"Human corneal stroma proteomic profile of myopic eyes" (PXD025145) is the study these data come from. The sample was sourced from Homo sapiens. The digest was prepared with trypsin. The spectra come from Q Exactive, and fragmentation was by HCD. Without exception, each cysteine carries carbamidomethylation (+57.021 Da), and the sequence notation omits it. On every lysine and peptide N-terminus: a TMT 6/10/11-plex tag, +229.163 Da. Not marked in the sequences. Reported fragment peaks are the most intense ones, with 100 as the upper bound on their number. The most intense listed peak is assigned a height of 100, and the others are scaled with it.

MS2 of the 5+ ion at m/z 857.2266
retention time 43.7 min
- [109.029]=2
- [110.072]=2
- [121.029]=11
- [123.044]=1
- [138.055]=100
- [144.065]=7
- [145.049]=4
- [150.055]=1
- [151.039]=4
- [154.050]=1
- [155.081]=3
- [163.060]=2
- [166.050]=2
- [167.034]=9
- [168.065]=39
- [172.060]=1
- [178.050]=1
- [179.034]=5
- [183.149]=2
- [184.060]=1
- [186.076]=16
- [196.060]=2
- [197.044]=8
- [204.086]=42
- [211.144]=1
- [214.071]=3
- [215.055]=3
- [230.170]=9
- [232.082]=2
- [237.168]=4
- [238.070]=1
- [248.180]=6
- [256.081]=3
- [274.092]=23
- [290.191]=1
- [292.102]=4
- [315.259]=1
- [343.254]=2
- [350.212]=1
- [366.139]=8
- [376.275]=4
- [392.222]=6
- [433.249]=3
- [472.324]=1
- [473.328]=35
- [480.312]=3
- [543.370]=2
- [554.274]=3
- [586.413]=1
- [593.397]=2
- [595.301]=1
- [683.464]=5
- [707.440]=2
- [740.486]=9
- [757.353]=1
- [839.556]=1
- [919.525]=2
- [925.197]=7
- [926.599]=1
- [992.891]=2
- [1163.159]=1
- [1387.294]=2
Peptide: no peptide assigned
Precursor neutral mass: 4281.097 Da